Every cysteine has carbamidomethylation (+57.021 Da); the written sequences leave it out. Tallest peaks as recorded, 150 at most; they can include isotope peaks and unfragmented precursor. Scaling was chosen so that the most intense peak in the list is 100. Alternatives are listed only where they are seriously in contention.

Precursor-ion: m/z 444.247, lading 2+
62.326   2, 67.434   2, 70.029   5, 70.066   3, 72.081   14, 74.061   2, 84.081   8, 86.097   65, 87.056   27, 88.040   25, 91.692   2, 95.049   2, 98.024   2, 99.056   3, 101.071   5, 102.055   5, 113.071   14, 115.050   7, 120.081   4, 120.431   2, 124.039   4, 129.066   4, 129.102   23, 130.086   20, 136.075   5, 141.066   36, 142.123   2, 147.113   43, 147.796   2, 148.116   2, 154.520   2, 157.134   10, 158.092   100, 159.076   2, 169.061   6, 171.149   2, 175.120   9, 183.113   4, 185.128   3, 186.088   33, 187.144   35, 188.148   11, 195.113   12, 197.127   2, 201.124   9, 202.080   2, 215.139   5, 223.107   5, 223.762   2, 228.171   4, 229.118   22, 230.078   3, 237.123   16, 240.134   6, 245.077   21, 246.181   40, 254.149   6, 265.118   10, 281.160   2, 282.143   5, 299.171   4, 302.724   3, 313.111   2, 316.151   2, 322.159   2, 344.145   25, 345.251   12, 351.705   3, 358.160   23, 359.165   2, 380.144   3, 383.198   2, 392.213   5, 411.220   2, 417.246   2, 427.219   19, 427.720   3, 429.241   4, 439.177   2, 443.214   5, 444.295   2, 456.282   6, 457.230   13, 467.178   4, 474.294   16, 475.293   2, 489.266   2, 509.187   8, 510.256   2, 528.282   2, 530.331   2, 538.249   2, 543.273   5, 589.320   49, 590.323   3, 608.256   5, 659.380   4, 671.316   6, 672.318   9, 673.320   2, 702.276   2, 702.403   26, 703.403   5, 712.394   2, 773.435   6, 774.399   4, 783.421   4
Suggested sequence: NALDEVVK
Est. probability: 99%
Mods: none
Theoretical neutral mass: 886.4760 Da
Matched intensity: 66%
Backbone bonds with an ion: 7 of 7
Protein: Signal peptidase complex subunit 2 (spcs-2, Q9XWW1)
Position in protein: 19-26
Measured neutral mass: 886.479 Da
Residues the ladder does not order: none
What each peak is: 72.081 immonium V, 84.081 immonium K-NH3, 86.097 immonium L/I, 87.056 a1+, 88.040 immonium D, 102.055 immonium E, 129.102 y1-H2O+, 130.086 y1-NH3+, 147.113 y1+, 148.116 y1+ iso1, 157.134 int AL-CO, 158.092 a2+, 169.061 b2-NH3+, 185.128 int AL, 186.088 b2+, 201.124 int LD-CO, 228.171 y2-H2O+, 229.118 int LD, 245.077 int DE, 246.181 y2+, 281.160 b3-H2O+, 282.143 b3-NH3+, 299.171 b3+, 344.145 int DEV, 345.251 y3+, 351.705 y6++, 358.160 int LDE, 359.165 int LDE iso1, 443.214 int DEVV, 456.282 y4-H2O+, 457.230 int LDEV, 474.294 y4+, 475.293 y4+ iso1, 589.320 y5+, 590.323 y5+ iso1, 702.403 y6+, 703.403 y6+ iso1, 773.435 y7+

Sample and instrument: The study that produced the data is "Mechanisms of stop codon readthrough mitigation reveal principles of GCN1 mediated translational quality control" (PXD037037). The study covers Caenorhabditis elegans and Homo sapiens. Digestion was done with trypsin. Spectra were recorded on Q Exactive HF using HCD fragmentation.